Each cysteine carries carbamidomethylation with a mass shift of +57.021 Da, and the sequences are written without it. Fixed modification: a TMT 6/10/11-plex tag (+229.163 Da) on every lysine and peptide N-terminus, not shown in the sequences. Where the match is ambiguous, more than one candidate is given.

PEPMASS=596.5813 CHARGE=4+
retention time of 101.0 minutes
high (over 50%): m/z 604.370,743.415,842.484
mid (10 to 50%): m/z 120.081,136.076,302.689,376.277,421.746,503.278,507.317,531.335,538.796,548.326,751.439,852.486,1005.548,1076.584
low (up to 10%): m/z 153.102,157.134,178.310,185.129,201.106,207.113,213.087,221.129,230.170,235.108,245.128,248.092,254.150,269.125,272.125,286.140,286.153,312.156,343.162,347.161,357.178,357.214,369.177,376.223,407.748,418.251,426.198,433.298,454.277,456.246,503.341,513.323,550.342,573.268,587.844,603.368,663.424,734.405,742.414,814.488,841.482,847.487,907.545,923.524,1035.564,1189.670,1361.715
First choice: TSLPDVYAIGDVATFPMK 99%
Molecular formula: C104[13C]8H177N21[15N]2O31S; Mass error: +2.1 ppm; Share of listed intensity explained: 79%; Bonds covered: 14 of 17; Measured neutral mass: 2382.296 Da; Order taken from the database: T1-S2, P4-D5, G10-D11
Peaks accounted for:
604.370: y3
743.415: b5
842.484: b6
136.076: imm. Y
302.689: y3^2+
376.277: y1
531.335: b3
507.317: y2
120.081: imm. F
1076.584: b8
751.439: y4
1005.548: b7
852.486: y5
734.405: y4-NH3
923.524: y6
230.170: whole tag
213.087: int PD
286.140: int IGD
418.251: b2
272.125: int GDV
357.178: int AIGD
376.223: y4^2+
1361.715: b11
343.162: int GDVA
235.108: int YA
503.341: a3
157.134: int AI-CO
207.113: int YA-CO
185.129: int AI
1189.670: b9
312.156: int PDV
814.488: a6
245.128: int FP
513.323: b3-H2O

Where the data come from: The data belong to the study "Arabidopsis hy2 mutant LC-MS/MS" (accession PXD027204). This sample is of Arabidopsis thaliana origin. Recorded for this sample: strain: Col-4; material: seedlings; genotype: wild type; medium: half-strength Murashige and Skoog, 1% sucrose, agar; fraction: 5. Enzyme: trypsin. These are HCD spectra acquired on Orbitrap Fusion Lumos.